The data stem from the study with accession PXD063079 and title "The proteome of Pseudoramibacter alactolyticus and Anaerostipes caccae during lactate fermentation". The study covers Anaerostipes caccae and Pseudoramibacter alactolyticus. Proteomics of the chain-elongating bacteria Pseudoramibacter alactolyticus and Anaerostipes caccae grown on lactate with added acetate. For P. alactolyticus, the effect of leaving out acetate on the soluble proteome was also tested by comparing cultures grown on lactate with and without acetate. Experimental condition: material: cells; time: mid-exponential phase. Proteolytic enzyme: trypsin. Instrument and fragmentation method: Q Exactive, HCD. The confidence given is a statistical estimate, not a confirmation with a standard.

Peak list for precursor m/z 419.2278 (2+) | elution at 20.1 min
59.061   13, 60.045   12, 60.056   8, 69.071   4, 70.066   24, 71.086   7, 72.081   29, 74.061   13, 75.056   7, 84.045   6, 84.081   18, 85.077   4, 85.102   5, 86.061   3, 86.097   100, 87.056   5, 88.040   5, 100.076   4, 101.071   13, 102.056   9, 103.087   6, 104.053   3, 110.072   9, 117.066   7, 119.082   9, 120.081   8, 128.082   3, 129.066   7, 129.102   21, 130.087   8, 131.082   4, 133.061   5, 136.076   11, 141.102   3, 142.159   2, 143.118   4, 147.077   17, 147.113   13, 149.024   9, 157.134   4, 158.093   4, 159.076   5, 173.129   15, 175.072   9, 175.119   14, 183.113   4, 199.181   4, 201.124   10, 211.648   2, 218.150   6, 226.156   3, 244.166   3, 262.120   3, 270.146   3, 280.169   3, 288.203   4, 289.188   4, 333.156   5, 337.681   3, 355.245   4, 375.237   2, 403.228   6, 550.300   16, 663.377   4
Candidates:
1. SSIFNAAK, probability 0.99
Modifications: none
Molecular formula: C37H60N10O12
Calculated monoisotopic mass: 836.4392 Da
Error: +2.2 ppm
Share of listed intensity explained: 46%
Organism: Anaerostipes caccae
Measured neutral mass: 836.441 Da
Peak labels: a1 at 60.05, immonium K-17 at 84.08, immonium L/I at 86.10, immonium N at 87.06, immonium F at 120.08, y1-18 at 129.10, y1-17 at 130.09, a2 at 147.08, y1 at 147.11, b2 at 175.07, y2-17 at 201.12, y2 at 218.15, b3-18 at 270.15, y3 at 289.19, internal FNA at 333.16, y4 at 403.23, y5 at 550.30, y6 at 663.38